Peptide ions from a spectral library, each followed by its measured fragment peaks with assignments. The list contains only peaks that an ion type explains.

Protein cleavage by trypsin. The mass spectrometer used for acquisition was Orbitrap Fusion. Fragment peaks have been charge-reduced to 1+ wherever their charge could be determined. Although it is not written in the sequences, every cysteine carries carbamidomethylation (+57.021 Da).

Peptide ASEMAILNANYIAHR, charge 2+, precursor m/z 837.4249
102.055 11 imm E
110.072 6 imm H
136.075 21 imm Y
141.066 5 b2-18
159.077 14 b2
175.119 29 y1
203.085 8 MA internal
228.134 12 LN internal
270.107 31 b3-18
288.120 26 b3
312.179 9 y2
332.127 6 EMA internal
383.214 13 y3
401.150 15 b4-18
419.158 16 b4
472.187 12 b5-18
490.197 29 b5
603.276 9 b6
773.400 17 y6
844.438 7 y7
958.480 75 y8
1071.569 100 y9
1184.638 26 y10
1255.687 27 y11
Estimated confidence: almost certain, 99%